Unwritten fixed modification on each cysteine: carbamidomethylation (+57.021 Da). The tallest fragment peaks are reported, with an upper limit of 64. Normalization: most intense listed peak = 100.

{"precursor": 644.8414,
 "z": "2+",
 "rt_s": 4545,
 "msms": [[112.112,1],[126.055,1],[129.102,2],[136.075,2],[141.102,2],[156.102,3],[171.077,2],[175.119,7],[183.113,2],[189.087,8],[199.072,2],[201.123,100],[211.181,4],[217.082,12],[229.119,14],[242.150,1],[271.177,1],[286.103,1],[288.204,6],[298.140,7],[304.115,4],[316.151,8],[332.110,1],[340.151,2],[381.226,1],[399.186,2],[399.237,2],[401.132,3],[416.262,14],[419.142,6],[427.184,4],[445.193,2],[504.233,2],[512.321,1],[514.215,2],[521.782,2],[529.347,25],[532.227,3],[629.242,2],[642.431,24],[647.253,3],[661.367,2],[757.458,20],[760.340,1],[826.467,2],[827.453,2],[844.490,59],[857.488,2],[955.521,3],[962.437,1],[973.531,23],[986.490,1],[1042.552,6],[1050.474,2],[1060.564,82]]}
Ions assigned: y1 +R = 175.119 | y2 +L = 288.204 | y3 +Q = 416.262 | y4 +I = 529.347 | y5 +I = 642.431 | y6 +D = 757.458 | y7 +S = 844.490 | y8 +E = 973.531 | y9 +S = 1060.564 | b2 +DI = 229.119 | b3 +S = 316.151 | b4 +E = 445.193 | b5 +S = 532.227 | b6 +D = 647.253 | b7 +I = 760.340 | y2-17 = 271.177 | y3-17 = 399.237 | y4-17 = 512.321 | y8-18 = 955.521 | y9-18 = 1042.552 | y9-18^2+ = 521.782 | b3-18 = 298.140 | b4-18 = 427.184 | b5-18 = 514.215 | b6-18 = 629.242 | a2 = 201.123 | a5 = 504.233 | internal-SE-28 = 189.087 | internal-SE-18 = 199.072 | internal-SE = 217.082 | internal-IQ = 242.150 | internal-SES-18 = 286.103 | internal-SES = 304.115 | internal-ESD = 332.110 | internal-SESD = 419.142
Candidate: DISESDIIQLR (confidence 0.99)
Precursor mass error: +0.9 ppm | Measured neutral mass: 1287.668 Da

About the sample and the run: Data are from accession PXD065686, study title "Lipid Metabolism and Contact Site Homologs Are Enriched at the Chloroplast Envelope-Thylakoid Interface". The analysed material came from Lathyrus oleraceus. Conditions of this sample: material: chloroplast membrane fraction; extract: sucrose gradient membrane fraction, in-gel tryptic digest. Protein cleavage by trypsin. The spectra were recorded on Orbitrap Eclipse.